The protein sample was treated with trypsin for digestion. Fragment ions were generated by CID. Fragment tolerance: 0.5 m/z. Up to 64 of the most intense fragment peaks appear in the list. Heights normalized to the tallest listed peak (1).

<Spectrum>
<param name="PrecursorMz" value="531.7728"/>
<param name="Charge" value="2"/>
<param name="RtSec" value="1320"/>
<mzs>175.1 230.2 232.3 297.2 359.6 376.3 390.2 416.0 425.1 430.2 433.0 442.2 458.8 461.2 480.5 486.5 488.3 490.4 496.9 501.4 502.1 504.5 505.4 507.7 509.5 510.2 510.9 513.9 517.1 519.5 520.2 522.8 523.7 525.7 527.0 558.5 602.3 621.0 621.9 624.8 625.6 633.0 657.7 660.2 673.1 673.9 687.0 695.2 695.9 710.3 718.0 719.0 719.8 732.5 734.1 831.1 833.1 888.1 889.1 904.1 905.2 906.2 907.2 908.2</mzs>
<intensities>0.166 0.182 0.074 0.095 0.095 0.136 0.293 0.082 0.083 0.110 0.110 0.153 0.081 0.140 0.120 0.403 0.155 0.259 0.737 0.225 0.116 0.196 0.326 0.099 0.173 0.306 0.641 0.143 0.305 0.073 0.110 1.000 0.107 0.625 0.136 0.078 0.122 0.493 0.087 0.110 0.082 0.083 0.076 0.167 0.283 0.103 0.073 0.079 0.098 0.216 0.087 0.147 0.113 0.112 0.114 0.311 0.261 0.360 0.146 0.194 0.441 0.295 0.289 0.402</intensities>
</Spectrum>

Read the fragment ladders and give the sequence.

At charge 2+, a precursor m/z of 531.7728 gives a neutral mass of 1061.531 Da.

y ladder from the C-terminus, baseline water + proton = 19.018:
y1 175.1: +156.1 = R
y 442.2: +267.1 = a stretch that the mass alone does not identify
y 673.1: +230.9 = a gap, perhaps A + C(+57.02)
Step from the last y ion to MH+: 389.4 = C(+57.02) with the terminal +229.16

The b ions, taken from the N-terminus, build up from a proton (1.007):
b1 390.2: +389.2 = C(+57.02) with the terminal +229.16
b2 461.2: +71.0 = A
b3 621.0: +159.8 = C(+57.02)
b4 718.0: +97.0 = P
b5 831.1: +113.1 = L/I
b6 888.1: +57.0 = G
From the end of the b ladder to the whole peptide (MH+, less water): 156.4 = R

matched_peptide = (tmt)-C(cam)AC(cam)PLGR; calculated_mass = 1061.531 Da. These steps cannot tell L from I.

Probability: 98%
Assignments: y1+ +R at 175.1; y4+ +PLG at 442.2; y6+ +AC(cam) at 673.1; b1+ +(tmt)-C(cam) at 390.2; b2+ +A at 461.2; b3+ +C(cam) at 621.0; b4+ +P at 718.0; b5+ +L at 831.1; b6+ +G at 888.1; y4-NH3+ at 425.1; a2+ at 433.0; p-H2O++ at 522.8; b3+ isotope at 621.9; b6+ isotope at 889.1